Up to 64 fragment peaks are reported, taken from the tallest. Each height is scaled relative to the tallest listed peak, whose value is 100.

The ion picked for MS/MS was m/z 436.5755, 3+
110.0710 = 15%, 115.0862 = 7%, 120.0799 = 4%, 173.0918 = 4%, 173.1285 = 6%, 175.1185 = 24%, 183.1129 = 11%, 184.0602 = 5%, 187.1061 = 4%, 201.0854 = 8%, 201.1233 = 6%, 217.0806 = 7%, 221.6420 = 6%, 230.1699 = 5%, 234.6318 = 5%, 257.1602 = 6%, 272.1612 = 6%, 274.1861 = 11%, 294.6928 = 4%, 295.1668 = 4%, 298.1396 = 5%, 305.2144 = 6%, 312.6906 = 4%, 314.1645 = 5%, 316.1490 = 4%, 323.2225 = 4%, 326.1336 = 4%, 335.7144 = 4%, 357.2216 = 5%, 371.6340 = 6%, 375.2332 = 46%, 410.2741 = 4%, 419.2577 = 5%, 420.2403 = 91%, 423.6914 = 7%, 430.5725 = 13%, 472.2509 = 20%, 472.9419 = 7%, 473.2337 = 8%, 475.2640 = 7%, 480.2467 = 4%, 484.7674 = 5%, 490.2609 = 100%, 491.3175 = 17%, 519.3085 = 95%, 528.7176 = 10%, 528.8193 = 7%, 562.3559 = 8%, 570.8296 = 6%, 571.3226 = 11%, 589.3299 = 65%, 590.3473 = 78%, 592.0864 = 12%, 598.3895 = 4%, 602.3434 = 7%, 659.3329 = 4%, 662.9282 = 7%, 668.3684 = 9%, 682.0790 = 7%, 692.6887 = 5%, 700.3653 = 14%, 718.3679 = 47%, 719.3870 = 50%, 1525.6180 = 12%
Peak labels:
m/z 173.0918: int AE-CO
m/z 173.1285: int TV-CO
m/z 175.1185: y1+
m/z 183.1129: int TV-H2O
m/z 201.0854: int AE
m/z 201.1233: int TV
m/z 217.0806: int DT
m/z 257.1602: y2-NH3+
m/z 274.1861: y2+
m/z 295.1668: y5++
m/z 298.1396: int VDT-H2O
m/z 305.2144: tag ion
m/z 316.1490: int VDT
m/z 357.2216: y3-H2O+
m/z 375.2332: y3+
m/z 420.2403: b1+
m/z 430.5725: precursor-H2O+++
m/z 472.2509: y4-H2O+
m/z 473.2337: y4-NH3+
m/z 490.2609: y4+
m/z 491.3175: a2+
m/z 519.3085: b2+
m/z 562.3559: a3+
m/z 571.3226: y5-H2O+
m/z 589.3299: y5+
m/z 590.3473: b3+
m/z 700.3653: y6-H2O+
m/z 718.3679: y6+
m/z 719.3870: b4+
Top candidate: (+304.21)-DVAEVDTVR
Estimated confidence: very high, 99%
Mods: a TMTpro tag on the N-terminus
Molecular formula: C49[13C]7H95N13[15N]2O20
Monoisotopic mass: 1306.7053 Da
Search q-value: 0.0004
Source protein: Plectin (PLEC, Q15149)
Residues: 3146-3154
Organism: Homo sapiens
Neutral mass: 1306.705 Da
Residues the ladder does not order: none

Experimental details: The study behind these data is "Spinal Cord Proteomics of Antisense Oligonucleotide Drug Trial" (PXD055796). Species: Homo sapiens. Sample details: run type: fraction series; material: spinal cord tissue; extract: high-pH reversed-phase peptide fraction; fraction: 28. Proteolysis was carried out with trypsin. The instrument in this experiment was Orbitrap Astral; ions were fragmented by HCD.